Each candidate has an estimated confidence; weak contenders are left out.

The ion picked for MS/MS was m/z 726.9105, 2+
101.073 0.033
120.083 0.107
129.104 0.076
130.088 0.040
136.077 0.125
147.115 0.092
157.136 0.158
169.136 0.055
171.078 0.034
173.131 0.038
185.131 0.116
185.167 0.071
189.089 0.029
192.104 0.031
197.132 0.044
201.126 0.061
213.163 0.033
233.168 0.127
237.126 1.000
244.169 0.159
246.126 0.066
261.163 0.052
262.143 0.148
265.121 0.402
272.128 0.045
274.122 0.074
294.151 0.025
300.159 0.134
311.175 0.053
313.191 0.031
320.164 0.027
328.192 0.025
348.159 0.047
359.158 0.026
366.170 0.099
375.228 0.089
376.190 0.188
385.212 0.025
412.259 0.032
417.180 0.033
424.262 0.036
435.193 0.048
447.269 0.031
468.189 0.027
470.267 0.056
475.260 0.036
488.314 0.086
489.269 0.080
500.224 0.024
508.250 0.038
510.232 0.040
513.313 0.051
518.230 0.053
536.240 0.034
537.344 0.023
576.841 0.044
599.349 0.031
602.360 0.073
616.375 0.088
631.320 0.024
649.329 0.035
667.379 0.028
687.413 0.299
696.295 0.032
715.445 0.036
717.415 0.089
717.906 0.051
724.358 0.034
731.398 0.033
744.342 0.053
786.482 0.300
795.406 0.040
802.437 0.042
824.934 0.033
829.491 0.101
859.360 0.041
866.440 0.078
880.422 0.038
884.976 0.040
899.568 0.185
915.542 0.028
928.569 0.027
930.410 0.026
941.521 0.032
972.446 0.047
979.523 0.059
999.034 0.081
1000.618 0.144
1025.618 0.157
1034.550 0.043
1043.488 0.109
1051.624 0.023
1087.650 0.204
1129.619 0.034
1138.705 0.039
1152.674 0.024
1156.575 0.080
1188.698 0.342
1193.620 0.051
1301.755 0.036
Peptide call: TYTSTLVAQLLDK
Estimated confidence: 0.99
Other candidates: none
Modifications: none | Explained intensity: 53% | Bond coverage: 11 of 12 | Observed mass: 1451.806 Da
Fragment assignments:
237.13  a2
265.12  b2
1188.70  y11
786.48  y7
687.41  y6
1087.65  y10
899.57  y8
262.14  y2
1000.62  y9
136.08  immonium Y
366.17  b3
147.12  y1
375.23  y3
616.38  y5
488.31  y4
129.10  y1-H2O
185.17  internal LV-CO
470.27  internal QLLD
717.91  prec-H2O 2+
435.19  b4-H2O
348.16  b3-H2O
130.09  y1-NH3
649.33  b6-H2O
536.24  b5-H2O
171.08  internal TS-H2O
101.07  immonium Q
213.16  internal LV
412.26  internal LVAQ
599.35  y5-NH3
313.19  internal AQL
189.09  internal TS
667.38  y12-H2O 2+

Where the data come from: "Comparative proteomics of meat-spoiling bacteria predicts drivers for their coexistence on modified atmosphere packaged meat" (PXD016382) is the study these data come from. The protease here was trypsin. Note that the data were acquired on Q Exactive HF-X with HCD fragmentation.